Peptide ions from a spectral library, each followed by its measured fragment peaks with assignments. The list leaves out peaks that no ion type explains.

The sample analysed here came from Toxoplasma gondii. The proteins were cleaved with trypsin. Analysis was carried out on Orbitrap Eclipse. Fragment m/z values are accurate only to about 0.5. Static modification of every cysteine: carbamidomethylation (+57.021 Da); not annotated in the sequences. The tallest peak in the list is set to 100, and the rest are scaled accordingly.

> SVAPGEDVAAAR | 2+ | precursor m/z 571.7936
(157.13 3%) "y1-H2O+"
(159.10 25%) "a2+"
(169.13 5%) "b2-H2O+"
(175.13 10%) "y1+"
(187.17 35%) "b2+"
(246.07 3%) "y2+"
(258.12 8%) "b3+"
(388.27 11%) "y4+"
(443.36 100%) "y9++"
(478.89 19%) "y10++"
(487.28 10%) "y5+"
(488.20 4%) "y5+ isotope"
(602.35 15%) "y6+"
(603.37 5%) "y6+ isotope"
(731.49 9%) "y7+"
(755.42 4%) "b8+"
(788.45 33%) "y8+"
(789.45 12%) "y8+ isotope"
(808.50 3%) "b9-H2O+"
(885.53 51%) "y9+"
(886.55 15%) "y9+ isotope"
(956.54 14%) "y10+"
(957.53 4%) "y10+ isotope"
Confidence in the match: 99%

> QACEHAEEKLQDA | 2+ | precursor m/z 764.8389
(187.09 13%) "y2-H2O+"
(200.17 19%) "b2+"
(315.20 24%) "y3-H2O+"
(333.27 14%) "y3+"
(446.34 10%) "y4+"
(574.39 37%) "y5+"
(609.30 20%) "b5-NH3+"
(680.37 13%) "b6-NH3+"
(703.54 14%) "y6+"
(756.26 100%) "parent-H2O++"
(809.38 18%) "b7-NH3+"
(903.50 10%) "y8+"
(938.45 26%) "b8-NH3+"
(939.48 15%) "b8-NH3+ isotope"
(955.42 15%) "b8+"
(956.46 11%) "b8+ isotope"
(1040.62 10%) "y9+"
(1066.55 13%) "b9-NH3+"
Confidence in the match: 99%

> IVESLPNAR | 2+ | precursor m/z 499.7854
(157.13 20%) "y1-H2O+"
(175.11 18%) "y1+"
(185.11 93%) "a2+"
(213.25 40%) "b2+"
(229.16 12%) "y2-NH3+ or y4++"
(314.27 6%) "a3+"
(440.27 10%) "y4-NH3+"
(457.23 56%) "y4+"
(458.33 12%) "y4+ isotope"
(490.86 18%) "parent-H2O++"
(570.26 14%) "y5+"
(657.43 62%) "y6+"
(658.40 30%) "y6+ isotope"
(768.41 12%) "y7-H2O+"
(786.47 100%) "y7+"
(787.56 48%) "y7+ isotope"
(885.56 20%) "y8+"
(886.53 11%) "y8+ isotope"
Confidence in the match: 99%

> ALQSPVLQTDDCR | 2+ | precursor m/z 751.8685
(157.06 50%) "a2+ or y1-H2O+"
(175.12 32%) "y1+"
(185.07 33%) "b2+"
(335.03 40%) "y2+"
(552.44 37%) "y9++"
(666.06 36%) "y5+"
(691.54 22%) "b7-H2O+"
(716.43 60%) "y12++"
(794.35 49%) "y6+"
(907.50 32%) "y7+"
(1103.64 100%) "y9+"
(1104.68 43%) "y9+ isotope"
(1190.73 44%) "y10+"
(1191.66 26%) "y10+ isotope"
Confidence in the match: 99%